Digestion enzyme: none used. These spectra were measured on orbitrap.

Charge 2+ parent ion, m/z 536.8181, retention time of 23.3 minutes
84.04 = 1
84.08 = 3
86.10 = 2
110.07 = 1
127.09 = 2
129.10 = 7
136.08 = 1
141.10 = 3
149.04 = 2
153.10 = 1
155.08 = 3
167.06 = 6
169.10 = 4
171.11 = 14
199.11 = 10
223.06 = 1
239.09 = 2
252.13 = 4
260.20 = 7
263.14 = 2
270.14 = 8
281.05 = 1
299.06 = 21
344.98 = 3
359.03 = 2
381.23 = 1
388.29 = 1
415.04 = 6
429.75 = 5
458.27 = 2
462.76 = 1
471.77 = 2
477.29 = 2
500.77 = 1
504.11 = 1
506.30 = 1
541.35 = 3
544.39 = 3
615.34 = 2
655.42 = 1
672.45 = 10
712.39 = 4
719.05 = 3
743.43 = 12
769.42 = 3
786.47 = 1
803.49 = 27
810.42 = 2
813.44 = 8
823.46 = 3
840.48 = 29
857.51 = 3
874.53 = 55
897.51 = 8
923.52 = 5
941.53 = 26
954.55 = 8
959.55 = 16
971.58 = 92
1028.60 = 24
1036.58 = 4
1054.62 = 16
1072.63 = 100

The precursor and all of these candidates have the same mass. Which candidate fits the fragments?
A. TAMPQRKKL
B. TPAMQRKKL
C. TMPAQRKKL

TPAMQRKKL, listed as B. For the b and y ions, the match counts are 7 for A, 11 for B and 7 for C.

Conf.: 0.99
Assignments: parent+ at 1072.63, y8+ at 971.58, y7+ at 874.53, y6+ at 803.49, b8+ at 941.53, a2+ at 171.11, y5+ at 672.45, b2+ at 199.11, y8-NH3+ at 954.55, b3+ at 270.14, b7+ at 813.44, y2+ at 260.20, b8-H2O+ at 923.52, b3-H2O+ at 252.13, int. PAMQRK at 712.39, int. PA at 169.10, y4+ at 544.39, imm. K-NH3 at 84.08, int. PA-CO at 141.10, int. QRKK at 541.35, y7-NH3+ at 857.51, imm. L/I at 86.10, imm. Q-NH3 at 84.04, y5-NH3+ at 655.42, y3+ at 388.29